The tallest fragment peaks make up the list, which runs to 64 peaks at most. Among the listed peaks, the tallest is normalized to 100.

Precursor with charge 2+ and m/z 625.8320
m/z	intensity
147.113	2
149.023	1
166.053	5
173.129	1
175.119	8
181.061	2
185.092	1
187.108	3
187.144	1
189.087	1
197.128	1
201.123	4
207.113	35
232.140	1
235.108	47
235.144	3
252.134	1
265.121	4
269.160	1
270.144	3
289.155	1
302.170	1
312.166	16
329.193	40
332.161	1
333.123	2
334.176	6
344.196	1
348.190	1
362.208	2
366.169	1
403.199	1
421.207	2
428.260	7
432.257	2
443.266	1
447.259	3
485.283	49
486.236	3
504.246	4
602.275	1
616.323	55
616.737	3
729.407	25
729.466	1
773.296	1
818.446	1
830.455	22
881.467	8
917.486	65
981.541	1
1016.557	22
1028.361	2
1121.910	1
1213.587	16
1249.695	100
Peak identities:
175.119,y1
187.108,VS internal
189.087,ST internal
197.128,VP internal
207.113,a2
232.140,y2
235.108,b2
302.170,STL internal
312.166,y3-NH3
329.193,y3
334.176,b3
403.199,b4-H2O
421.207,b4
428.260,y4
485.283,y5
504.246,b5-H2O
616.323,y6
729.407,y7
830.455,y8
917.486,y9
1016.557,y10
Best candidate: AYVSTLMGVPGR
ID confidence: very high
Modifications: none
Chemical formula: C55H91N15O16S
Mass error: +0.4 ppm
Share of listed intensity explained: 69%
Backbone bonds with an ion: 10 of 11
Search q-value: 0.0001
Taxon: Mus musculus
Measured neutral mass: 1249.649 Da

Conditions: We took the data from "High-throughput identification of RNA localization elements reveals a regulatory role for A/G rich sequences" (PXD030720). Sample: Mus musculus. The study identifies RNA sequence elements in mouse 3′ UTRs that direct transcripts to neurites, using a massively parallel reporter assay in neuronal cell lines. Proteins binding the identified localization elements were found by pull-down with desthiobiotinylated RNA probes from lysates of differentiated CAD or N2a cells, followed by LC-MS/MS. The sample: material: RNA pull-down eluate from differentiated neuronal cell lysate; extract: desthiobiotinylated RNA affinity purification. The digest was prepared with trypsin. The peptides were measured on Q Exactive HF. The software merged each recognised isotope cluster into one peak at charge 1.